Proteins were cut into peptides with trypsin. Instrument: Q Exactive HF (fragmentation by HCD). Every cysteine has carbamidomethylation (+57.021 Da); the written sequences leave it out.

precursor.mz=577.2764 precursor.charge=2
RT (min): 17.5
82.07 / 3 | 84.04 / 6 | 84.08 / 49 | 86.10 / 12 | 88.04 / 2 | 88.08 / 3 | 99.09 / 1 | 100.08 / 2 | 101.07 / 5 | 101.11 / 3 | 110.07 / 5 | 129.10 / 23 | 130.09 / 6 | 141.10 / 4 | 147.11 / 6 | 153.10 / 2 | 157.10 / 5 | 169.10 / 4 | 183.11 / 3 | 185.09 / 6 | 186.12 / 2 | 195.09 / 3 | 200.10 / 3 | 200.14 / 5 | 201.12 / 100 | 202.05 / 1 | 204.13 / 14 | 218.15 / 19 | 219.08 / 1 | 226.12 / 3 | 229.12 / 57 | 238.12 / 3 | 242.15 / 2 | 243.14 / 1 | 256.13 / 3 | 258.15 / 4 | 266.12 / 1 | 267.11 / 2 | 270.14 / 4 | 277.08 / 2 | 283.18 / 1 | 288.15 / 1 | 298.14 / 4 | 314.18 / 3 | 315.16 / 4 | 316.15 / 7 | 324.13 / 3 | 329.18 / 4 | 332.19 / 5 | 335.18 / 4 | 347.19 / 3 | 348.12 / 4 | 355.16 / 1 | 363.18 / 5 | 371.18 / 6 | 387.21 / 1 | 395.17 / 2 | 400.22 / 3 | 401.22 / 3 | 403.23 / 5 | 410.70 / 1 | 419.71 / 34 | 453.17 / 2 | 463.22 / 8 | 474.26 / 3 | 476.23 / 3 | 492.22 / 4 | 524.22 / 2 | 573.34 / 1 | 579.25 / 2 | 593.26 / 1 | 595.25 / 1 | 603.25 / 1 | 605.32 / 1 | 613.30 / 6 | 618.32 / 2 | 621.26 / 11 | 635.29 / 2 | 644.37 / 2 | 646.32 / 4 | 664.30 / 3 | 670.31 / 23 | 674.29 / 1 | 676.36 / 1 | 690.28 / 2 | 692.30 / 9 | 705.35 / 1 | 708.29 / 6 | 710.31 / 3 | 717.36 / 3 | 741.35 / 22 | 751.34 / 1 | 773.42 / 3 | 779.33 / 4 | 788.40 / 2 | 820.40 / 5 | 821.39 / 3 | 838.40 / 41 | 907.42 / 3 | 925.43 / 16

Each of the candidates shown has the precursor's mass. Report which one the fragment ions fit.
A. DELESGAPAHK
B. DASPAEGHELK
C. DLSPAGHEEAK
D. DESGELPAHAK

C, i.e. DLSPAGHEEAK. Count of matched b and y ions: 1 for A, 1 for B, 14 for C and 2 for D.

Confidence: 0.99
Peak identities:
- 147.11: y1
- 218.15: y2
- 347.19: y3
- 476.23: y4
- 613.30: y5
- 670.31: y6
- 741.35: y7
- 371.18: y7^2+
- 838.40: y8
- 419.71: y8^2+
- 925.43: y9
- 463.22: y9^2+
- 229.12: b2
- 316.15: b3
- 129.10: y1-H2O
- 130.09: y1-NH3
- 200.14: y2-H2O
- 329.18: y3-H2O
- 820.40: y8-H2O
- 410.70: y8-H2O^2+
- 907.42: y9-H2O
- 298.14: b3-H2O
- 88.04: a1
- 201.12: a2
- 288.15: a3
- 141.10: int(PA-CO)
- 157.10: int(SP-CO)
- 169.10: int(PA)
- 185.09: int(SP)
- 195.09: int(GH)
- 226.12: int(PAG)
- 238.12: int(SPA-H2O)
- 256.13: int(SPA)
- 266.12: int(AGH)
- 267.11: int(HE)
- 324.13: int(GHE)
- 363.18: int(PAGH)
- 395.17: int(AGHE)
- 453.17: int(GHEE)
- 492.22: int(PAGHE)
- 621.26: int(PAGHEE)
- 84.04: immonium E-H2O
- 84.08: immonium K-NH3
- 86.10: immonium L/I
- 101.11: immonium K
- 110.07: immonium H